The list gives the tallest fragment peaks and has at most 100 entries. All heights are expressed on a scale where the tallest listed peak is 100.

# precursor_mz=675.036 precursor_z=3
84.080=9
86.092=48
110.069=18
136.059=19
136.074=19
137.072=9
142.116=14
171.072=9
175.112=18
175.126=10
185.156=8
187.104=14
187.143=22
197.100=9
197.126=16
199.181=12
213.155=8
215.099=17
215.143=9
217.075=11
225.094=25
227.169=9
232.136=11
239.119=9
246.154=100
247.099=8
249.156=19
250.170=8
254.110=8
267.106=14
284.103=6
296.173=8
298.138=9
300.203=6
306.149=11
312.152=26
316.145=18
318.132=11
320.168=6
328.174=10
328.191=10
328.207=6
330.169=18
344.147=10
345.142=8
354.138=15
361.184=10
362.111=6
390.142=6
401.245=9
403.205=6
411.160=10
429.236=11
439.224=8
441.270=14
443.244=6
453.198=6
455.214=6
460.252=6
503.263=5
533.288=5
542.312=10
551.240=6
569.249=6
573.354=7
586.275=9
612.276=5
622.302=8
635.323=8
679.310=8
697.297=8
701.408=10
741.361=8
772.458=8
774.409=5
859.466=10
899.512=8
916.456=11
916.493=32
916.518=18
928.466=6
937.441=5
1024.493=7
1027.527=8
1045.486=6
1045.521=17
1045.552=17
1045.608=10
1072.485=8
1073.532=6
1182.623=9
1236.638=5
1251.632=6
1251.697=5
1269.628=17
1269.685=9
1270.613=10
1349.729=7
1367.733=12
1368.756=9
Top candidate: LTDVLLVSHEGSAQIVDAR
Confidence: 99%
PTMs: none; Chemical formula: C87H147N25O30; Theoretical neutral mass: 2022.0746 Da; Intensity explained: 31%; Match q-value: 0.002; Residues whose order the peaks leave open: L1-T2, L6-V7, S8-H9, S12-I15, A18-R19
Peak identities:
| m/z | ion |
|---|---|
| 246.154 | y2 |
| 916.493 | y9 |
| 312.152 | b3-H2O |
| 187.143 | a2 |
| 330.169 | b3 |
| 110.069 | immonium H |
| 1045.521 | y10 |
| 1269.628 | y12 |
| 197.126 | b2-H2O |
| 441.270 | int DVLL |
| 429.236 | b4 |
| 859.466 | y8 |
| 361.184 | y3 |
| 542.312 | b5 |
| 215.143 | b2 |
| 635.323 | y12²⁺ |
| 345.142 | int EGSA |
| 1027.527 | y10-H2O |
| 460.252 | y4 |
| 1251.632 | y12-H2O |

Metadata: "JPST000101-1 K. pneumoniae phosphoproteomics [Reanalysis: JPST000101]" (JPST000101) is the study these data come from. Sample species: Klebsiella pneumoniae. Phosphoproteomics of bacteria using a phosphopeptide enrichment protocol designed to identify over 1000 phosphopeptides from a single bacterial sample, used to define serine/threonine phosphorylation motifs. Experimental condition: extract: phosphopeptide enrichment. The digesting enzyme was trypsin. Spectrometer: TripleTOF 5600.